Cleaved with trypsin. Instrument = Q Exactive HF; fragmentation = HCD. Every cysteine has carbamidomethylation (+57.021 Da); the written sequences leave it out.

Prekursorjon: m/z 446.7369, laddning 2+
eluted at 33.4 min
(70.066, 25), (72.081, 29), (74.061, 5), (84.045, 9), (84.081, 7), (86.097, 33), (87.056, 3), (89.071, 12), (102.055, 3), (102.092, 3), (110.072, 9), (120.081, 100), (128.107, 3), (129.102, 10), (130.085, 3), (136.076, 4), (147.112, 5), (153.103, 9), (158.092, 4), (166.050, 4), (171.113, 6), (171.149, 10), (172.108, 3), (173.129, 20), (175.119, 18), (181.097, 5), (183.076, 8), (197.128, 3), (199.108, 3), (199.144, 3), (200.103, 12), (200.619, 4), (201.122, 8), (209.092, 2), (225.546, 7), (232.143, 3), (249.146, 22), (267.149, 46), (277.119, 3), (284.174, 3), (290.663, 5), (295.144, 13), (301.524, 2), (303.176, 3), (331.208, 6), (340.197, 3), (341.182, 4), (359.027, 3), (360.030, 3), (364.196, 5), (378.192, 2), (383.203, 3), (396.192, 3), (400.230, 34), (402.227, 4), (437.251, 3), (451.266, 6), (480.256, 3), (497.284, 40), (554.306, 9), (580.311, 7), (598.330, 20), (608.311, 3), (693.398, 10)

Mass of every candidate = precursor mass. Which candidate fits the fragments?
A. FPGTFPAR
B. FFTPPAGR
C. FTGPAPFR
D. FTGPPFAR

The answer is B. The matched b and y ions number 1 for A, 10 for B, 1 for C and 1 for D.

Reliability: firm, 99%
Ions assigned: 70.066 imm(P) | 74.061 imm(T) | 120.081 imm(F) | 158.092 y1-NH3 | 171.113 internal TP-CO | 175.119 y1 | 181.097 internal TP-H2O | 199.108 internal TP | 200.619 y4 2+ | 232.143 y2 | 249.146 y5 2+ | 267.149 a2 | 290.663 y6-H2O 2+ | 295.144 b2 | 303.176 y3 | 364.196 y7-H2O 2+ | 383.203 y4-NH3 | 396.192 b3 | 400.230 y4 | 480.256 y5-NH3 | 497.284 y5 | 598.330 y6